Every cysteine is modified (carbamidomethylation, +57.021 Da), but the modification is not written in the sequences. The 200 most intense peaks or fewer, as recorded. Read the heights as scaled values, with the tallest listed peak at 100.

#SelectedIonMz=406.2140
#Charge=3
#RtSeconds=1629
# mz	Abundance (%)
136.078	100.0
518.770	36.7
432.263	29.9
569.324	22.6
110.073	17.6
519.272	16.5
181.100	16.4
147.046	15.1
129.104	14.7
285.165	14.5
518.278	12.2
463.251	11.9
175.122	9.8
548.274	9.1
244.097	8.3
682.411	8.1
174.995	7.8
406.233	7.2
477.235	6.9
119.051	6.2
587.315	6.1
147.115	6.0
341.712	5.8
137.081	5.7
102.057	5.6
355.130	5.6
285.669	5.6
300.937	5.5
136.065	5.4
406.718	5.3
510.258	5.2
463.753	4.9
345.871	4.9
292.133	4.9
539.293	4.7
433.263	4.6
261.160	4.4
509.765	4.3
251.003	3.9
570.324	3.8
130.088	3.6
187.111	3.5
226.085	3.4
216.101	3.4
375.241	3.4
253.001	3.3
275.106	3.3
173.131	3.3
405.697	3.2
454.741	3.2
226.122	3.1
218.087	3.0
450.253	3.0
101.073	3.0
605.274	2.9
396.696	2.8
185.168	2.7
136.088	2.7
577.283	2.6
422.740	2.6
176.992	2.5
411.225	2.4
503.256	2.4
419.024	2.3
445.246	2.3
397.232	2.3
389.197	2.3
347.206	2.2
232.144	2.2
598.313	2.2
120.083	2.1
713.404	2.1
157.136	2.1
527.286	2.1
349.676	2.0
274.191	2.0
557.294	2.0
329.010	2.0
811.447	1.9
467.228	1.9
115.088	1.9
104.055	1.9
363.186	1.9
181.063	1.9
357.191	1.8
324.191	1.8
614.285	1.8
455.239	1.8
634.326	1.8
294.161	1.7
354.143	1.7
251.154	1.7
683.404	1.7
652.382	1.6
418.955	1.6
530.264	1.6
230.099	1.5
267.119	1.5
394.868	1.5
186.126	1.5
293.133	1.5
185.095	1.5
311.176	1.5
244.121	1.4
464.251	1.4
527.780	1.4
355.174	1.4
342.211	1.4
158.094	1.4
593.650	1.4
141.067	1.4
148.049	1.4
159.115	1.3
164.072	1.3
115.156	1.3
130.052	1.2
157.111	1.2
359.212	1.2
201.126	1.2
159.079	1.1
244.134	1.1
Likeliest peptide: YQNELHGTVR
Match confidence: 99%
Modified residues: none
Elemental formula: C52H81N17O17
Calculated monoisotopic mass: 1215.5996 Da
Error: +16.9 ppm
Intensity explained: 58%
Cleavages seen: 9 of 9
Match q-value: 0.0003
Neutral mass: 1215.620 Da
Order taken from the database: none
Fragment annotation:
m/z 101.073: Q immonium
m/z 102.057: E immonium
m/z 110.073: H immonium
m/z 136.078: Y immonium
m/z 137.081: Y immonium+i
m/z 141.067: internal-GT-H2O
m/z 157.111: y1-H2O
m/z 158.094: y1-NH3
m/z 159.079: internal-GT
m/z 173.131: internal-TV-CO
m/z 175.122: y1
m/z 201.126: internal-TV
m/z 216.101: internal-NE-CO
m/z 226.085: internal-NE-H2O
m/z 244.097: internal-NE
m/z 251.154: internal-LH
m/z 274.191: y2
m/z 275.106: b2-NH3
m/z 285.165: y5²⁺
m/z 285.669: y5²⁺+i
m/z 292.133: b2
m/z 341.712: y6²⁺
m/z 342.211: y6²⁺+i
m/z 375.241: y3
m/z 432.263: y4
m/z 433.263: y4+i
m/z 454.741: y8-NH3²⁺
m/z 455.239: y8-NH3²⁺+i
m/z 463.251: y8²⁺
m/z 463.753: y8²⁺+i
m/z 464.251: y8²⁺+2i
m/z 518.278: y9-H2O²⁺
m/z 518.770: y9-NH3²⁺
m/z 519.272: y9-NH3²⁺+i
m/z 527.286: y9²⁺
m/z 569.324: y5
m/z 570.324: y5+i
m/z 682.411: y6
m/z 811.447: y7

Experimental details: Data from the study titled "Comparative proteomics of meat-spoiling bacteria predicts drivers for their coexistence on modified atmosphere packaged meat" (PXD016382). The sample: material: bacterial cells; medium: meat simulation medium; time: exponential growth phase. Proteins were cut into peptides with trypsin. Precursors were fragmented using HCD; instrument: Q Exactive HF-X.